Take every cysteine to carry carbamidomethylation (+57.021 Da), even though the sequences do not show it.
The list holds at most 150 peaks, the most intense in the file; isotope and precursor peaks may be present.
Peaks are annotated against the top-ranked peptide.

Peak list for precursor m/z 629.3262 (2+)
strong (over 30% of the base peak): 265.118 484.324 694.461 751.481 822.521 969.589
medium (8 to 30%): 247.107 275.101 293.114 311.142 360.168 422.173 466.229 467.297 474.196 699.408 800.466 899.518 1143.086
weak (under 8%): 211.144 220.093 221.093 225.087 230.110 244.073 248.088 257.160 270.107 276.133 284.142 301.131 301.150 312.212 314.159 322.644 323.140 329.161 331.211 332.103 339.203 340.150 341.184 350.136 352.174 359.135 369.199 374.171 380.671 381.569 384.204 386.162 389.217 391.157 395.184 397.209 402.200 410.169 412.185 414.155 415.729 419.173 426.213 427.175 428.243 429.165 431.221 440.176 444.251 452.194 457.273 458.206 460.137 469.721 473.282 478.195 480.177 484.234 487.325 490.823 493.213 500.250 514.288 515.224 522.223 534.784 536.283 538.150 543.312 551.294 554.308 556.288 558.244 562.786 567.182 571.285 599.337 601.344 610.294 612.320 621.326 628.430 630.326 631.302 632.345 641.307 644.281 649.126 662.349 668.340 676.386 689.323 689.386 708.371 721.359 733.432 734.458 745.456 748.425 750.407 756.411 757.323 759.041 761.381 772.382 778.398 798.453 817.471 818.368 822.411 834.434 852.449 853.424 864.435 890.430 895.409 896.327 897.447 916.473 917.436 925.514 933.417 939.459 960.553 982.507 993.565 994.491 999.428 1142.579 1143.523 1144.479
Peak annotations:
- 359.135: b3
- 458.206: b4
- 487.325: y5
- 534.784: y10-NH3^2+
- 543.312: y10^2+
- 699.408: y7
- 800.466: y8
- 899.518: y9
Proposed sequence: DGWVTPDGLGLK
Confidence: high, 90%
Next best: none
Modifications: none
Precursor error: -1.8 ppm
Intensity explained: 7%
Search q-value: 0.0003
Order taken from the database: D1-G2, P6-D7, G8-K12

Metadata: Taxon: Arabidopsis thaliana. Recorded for this sample: extract: IgG bead affinity purification, in-gel tryptic digest. The digesting enzyme was trypsin. Mass spectrometer: maXis.